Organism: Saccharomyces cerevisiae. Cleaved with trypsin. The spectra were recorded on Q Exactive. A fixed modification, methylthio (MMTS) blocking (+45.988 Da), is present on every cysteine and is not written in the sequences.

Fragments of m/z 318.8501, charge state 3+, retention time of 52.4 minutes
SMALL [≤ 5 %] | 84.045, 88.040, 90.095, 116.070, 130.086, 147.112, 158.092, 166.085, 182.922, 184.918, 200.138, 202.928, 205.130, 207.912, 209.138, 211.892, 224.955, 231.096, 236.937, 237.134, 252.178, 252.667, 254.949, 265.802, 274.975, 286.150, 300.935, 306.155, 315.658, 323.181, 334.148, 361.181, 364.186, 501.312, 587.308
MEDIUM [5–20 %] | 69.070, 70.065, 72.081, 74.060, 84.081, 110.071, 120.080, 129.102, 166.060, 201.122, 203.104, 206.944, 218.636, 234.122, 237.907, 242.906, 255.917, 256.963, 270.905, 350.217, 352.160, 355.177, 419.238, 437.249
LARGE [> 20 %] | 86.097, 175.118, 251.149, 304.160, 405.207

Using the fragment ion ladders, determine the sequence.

The precursor at m/z 318.8501, charge 3+, has a neutral mass of 953.528 Da.

y ions, from the C-terminus, starting at water plus a proton (19.018):
y1 175.118: +156.100 = R
y2 304.160: +129.042 = E
y3 405.207: +101.047 = T
From the final y ion to the full peptide (MH+): 549.33 = unidentified residues

b ladder, starting at 1.007 for a proton, read from the N-terminus:
b2 251.149: +250.142 = a gap consistent with H + L/I
b3 350.217: +99.068 = V
b4 437.249: +87.032 = S

b 437.249 plus y 405.207 differs from the neutral mass plus two protons by 113.09 = L/I

So far the sequence reads (250.142 Da)VSLTER, with masses in place of the unread parts. Any L could be I.

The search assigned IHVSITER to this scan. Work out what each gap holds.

250.142: IH, 250.143 by calculation
Its calculated mass is 953.529 Da, and the precursor gives 953.528.

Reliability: high
Marked peaks:
  175.118 y1
  304.160 y2
  405.207 y3
  251.149 b2
  350.217 b3
  437.249 b4
  158.092 y1-NH3
  286.150 y2-H2O
  587.308 y5-H2O
  419.238 b4-H2O
  201.122 internal SI
  209.138 internal HV-CO
  231.096 internal TE
  237.134 internal HV
  72.081 Imm-V
  74.060 Imm-T
  84.045 Imm-E-H2O
  86.097 Imm-L/I
  110.071 Imm-H